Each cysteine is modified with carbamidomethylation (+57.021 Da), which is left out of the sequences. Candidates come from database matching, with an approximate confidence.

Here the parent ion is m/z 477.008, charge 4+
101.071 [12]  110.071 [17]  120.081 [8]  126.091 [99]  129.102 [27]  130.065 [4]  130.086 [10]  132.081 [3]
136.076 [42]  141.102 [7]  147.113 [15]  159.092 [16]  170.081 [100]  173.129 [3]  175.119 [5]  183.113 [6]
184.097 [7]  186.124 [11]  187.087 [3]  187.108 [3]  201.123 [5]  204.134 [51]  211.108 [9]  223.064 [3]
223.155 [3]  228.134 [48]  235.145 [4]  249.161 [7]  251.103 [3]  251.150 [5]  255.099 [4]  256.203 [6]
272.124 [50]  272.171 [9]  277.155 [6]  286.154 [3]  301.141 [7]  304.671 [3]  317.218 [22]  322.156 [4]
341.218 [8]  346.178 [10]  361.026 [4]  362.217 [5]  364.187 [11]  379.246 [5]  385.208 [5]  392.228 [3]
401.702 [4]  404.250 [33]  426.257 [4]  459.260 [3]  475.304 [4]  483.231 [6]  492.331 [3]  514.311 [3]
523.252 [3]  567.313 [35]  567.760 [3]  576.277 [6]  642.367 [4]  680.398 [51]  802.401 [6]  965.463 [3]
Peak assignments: 175.119 [y1], 272.171 [y2], 514.311 [y4], 642.367 [y5], 802.401 [y6], 401.702 [y6++], 965.463 [y7], 483.231 [y7++], 576.277 [y8++], 379.246 [b3], 492.331 [b4], 567.760 [y8-NH3++], 362.217 [b3-NH3], 475.304 [b4-NH3], 101.071 [immonium Q], 110.071 [immonium H], 136.076 [immonium Y], 159.092 [immonium W]
Candidates:
* KLHIYVWYCQNKPR, 0.90
Theoretical neutral mass: 1903.9879 Da | Bonds covered: 9 of 13 | Protein match: Kalirin (Kalrn, A2CG49) | Protein positions: 1985-1998 | Neutral mass: 1904.003 Da | Order not fixed by the main ion series: K1-H3, Y5-V6, N11-K12

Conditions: Sample source (organism): Mus musculus. The sample: strain: C57BL/6; material: brain tissue; treatment: sham (saline injection); time: 3 days after surgery; extract: succinyllysine-enriched peptides. Peptides were generated by digestion with trypsin. Instrument: Q Exactive HF (fragmentation by HCD).